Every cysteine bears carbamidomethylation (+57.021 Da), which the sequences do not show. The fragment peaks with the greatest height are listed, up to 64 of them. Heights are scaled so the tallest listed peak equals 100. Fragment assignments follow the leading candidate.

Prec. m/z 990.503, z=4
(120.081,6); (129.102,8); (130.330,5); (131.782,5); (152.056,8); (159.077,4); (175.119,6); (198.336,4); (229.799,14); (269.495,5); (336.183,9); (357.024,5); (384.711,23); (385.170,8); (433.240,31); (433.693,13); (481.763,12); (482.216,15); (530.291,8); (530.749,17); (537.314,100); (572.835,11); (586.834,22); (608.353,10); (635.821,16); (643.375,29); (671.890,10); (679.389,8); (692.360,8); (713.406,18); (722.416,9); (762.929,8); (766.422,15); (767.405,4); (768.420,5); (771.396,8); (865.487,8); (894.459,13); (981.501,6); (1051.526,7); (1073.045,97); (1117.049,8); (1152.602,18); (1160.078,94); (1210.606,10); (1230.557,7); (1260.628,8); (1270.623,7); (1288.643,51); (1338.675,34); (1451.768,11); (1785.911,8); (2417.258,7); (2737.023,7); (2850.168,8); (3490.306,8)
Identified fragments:
175.119 y1 +R
537.314 y5
608.353 y6 +A
679.389 y7 +A
766.422 y8 +S
865.487 y9 +V
433.240 y9++
1152.602 y12 +TGE
1338.675 y13 +W
1451.768 y14 +L
1073.045 y21++
1160.078 y23++ +SS
1288.643 y26++ +GTV
385.170 b7++
433.693 b8++ +P
530.749 b10++ +PP
1270.623 b12 +PL
635.821 b12++
692.360 b13++ +L
771.396 b15++ +GT
336.183 b7-H3PO4++
768.420 b8-H3PO4
384.711 b8-H3PO4++
481.763 b10-H3PO4++
530.291 b11-H3PO4++
586.834 b12-H3PO4++
643.375 b13-H3PO4++
671.890 b14-H3PO4++
722.416 b15-H3PO4++
159.077 int. GT
Ranking: {"GS[+79.9663]PPRPPPPPPLLGTVSSPSSSPTHLWTGEVSAAPPPAR": "firm"}
PTMs: phosphorylation on S2
Formula: C175H273N48O55P
Explained intensity: 77%
Cleavages seen: 17 of 38
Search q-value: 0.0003
From protein: Protein FAM117B (FAM117B, Q6P1L5)
Measured neutral mass: 3957.983 Da

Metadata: This sample is of Homo sapiens origin. Conditions of this sample: strain: Nalm-6; material: leukaemia cells isolated from co-culture; health: acute lymphoblastic leukaemia; medium: RPMI 1640 with 10% FBS; extract: phosphopeptides (TiO2 enrichment). Peptides were generated by digestion with trypsin. These spectra were measured on Q Exactive.